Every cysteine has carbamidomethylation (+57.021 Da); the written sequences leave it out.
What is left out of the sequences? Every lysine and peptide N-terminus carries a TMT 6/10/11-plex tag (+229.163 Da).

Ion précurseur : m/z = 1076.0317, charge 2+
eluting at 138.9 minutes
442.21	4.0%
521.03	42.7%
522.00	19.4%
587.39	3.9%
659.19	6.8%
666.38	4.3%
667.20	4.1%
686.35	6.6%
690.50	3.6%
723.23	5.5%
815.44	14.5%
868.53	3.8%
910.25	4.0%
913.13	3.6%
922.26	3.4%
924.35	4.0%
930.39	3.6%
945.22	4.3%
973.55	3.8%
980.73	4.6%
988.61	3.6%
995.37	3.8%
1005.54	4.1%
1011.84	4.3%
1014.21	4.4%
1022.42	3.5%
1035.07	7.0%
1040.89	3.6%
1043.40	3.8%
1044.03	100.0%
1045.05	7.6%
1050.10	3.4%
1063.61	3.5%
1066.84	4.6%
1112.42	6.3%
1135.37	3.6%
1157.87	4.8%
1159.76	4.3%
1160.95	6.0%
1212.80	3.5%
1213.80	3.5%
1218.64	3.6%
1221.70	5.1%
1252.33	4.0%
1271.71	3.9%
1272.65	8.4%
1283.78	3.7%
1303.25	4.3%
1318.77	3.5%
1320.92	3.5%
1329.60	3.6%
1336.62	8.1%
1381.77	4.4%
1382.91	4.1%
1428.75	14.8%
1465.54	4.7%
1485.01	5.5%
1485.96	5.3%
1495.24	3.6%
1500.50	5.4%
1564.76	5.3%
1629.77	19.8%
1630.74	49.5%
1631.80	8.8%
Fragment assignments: {"587.39": "y5", "686.35": "y6", "815.44": "y7", "930.39": "y8", "1428.75": "y13", "1630.74": "y15", "521.03": "b3", "723.23": "b5", "995.37": "b8", "1221.70": "b10", "1336.62": "b11", "1465.54": "b12", "1564.76": "b13", "522.00": "b3 isotope", "1631.80": "y15 isotope"}
Call: GSM[Oxidation]SDSANILDEVPFPAR, probability 0.90
Molecular formula: C89[13C]4H148N23[15N]O32S
Matched intensity: 38%
Source protein: Membrane protein MLC1 (MLC1, Q15049)
Organism: Homo sapiens
Residues whose order the peaks leave open: G1-M3, S4-D5, S6-N8, P14-R18

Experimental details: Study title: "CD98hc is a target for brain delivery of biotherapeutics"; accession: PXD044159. organism=Homo sapiens. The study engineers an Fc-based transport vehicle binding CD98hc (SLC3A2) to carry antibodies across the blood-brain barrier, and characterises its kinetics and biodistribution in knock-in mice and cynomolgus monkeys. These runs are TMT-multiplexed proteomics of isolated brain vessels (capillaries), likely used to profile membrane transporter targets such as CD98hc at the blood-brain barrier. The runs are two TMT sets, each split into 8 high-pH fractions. The peptides result from digestion with trypsin. Setup: Orbitrap Fusion, CID. MS2 resolution: low (0.5 m/z tolerance).